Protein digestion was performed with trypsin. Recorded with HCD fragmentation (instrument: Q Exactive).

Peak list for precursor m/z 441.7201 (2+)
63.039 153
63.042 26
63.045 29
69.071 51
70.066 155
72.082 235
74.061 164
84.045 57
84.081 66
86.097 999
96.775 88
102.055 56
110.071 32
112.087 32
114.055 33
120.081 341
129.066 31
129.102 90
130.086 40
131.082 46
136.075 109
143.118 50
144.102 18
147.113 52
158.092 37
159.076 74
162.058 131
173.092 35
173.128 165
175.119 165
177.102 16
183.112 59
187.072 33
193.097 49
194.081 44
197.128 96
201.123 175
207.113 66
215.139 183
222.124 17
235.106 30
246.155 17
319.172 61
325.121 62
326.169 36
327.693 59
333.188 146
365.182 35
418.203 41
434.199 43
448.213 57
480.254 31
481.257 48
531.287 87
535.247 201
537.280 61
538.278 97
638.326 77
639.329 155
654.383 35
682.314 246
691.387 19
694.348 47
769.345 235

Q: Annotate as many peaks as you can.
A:
  175.12 y1 +R
  333.19 y3 +AS
  448.21 y4 +D
  535.25 y5 +S
  682.31 y6 +F
  769.35 y7 +S
  201.12 b2 +IS
  158.09 y1-NH3
  183.11 b2-H2O
  173.13 a2
  131.08 int(AS-CO)
  159.08 int(AS)
  187.07 int(DA)
  207.11 int(SF-CO)
  235.11 int(SF)
  86.10 immonium L/I
  112.09 immonium R-NH3
  120.08 immonium F

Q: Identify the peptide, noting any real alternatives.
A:
1. ISFSDASR: 99%

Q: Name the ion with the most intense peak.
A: For m/z 86.097, the assignment is immonium L/I: the immonium ion of leucine or isoleucine.

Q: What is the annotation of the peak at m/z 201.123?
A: What appears at m/z 201.123 is b2, namely the first 2 residues (IS), charge 1+.